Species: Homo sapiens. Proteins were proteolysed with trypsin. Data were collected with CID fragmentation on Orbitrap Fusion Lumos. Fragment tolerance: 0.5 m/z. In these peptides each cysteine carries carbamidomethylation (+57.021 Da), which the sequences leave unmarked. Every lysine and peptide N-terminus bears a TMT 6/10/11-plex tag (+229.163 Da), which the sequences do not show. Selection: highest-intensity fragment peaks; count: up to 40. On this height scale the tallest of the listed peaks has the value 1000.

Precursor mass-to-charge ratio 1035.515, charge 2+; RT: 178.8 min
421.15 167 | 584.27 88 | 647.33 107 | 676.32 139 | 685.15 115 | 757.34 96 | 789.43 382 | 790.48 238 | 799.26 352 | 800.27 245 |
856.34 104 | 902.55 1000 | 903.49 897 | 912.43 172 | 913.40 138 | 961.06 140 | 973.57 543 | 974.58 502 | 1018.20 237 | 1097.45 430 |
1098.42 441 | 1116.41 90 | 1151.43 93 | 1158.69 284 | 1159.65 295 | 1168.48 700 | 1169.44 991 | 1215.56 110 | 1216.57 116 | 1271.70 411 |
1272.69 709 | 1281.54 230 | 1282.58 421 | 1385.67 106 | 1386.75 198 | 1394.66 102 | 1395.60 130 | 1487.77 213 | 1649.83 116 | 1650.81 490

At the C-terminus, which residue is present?
Asparagine, written N.

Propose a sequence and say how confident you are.
MDSLLIAGQINTYCQN
Posterior probability: 99%

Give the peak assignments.
421.15 is y3, 584.27 is y4, 676.32 is b4, 685.15 is y5, 789.43 is b5, 790.48 is b5 13C, 799.26 is y6, 902.55 is b6, 912.43 is y7, 973.57 is b7, 1097.45 is y9, 1151.43 is y10-NH3, 1158.69 is b9, 1168.48 is y10, 1271.70 is b10, 1281.54 is y11, 1385.67 is b11, 1394.66 is y12, 1649.83 is b13

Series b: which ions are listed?
b4, b5, b6, b7, b9, b10, b11 and b13.

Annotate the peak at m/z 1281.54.
It is y11 at m/z 1281.54: the last 11 residues (IAGQINTYCQN), charge 1+.

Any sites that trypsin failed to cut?
No missed sites.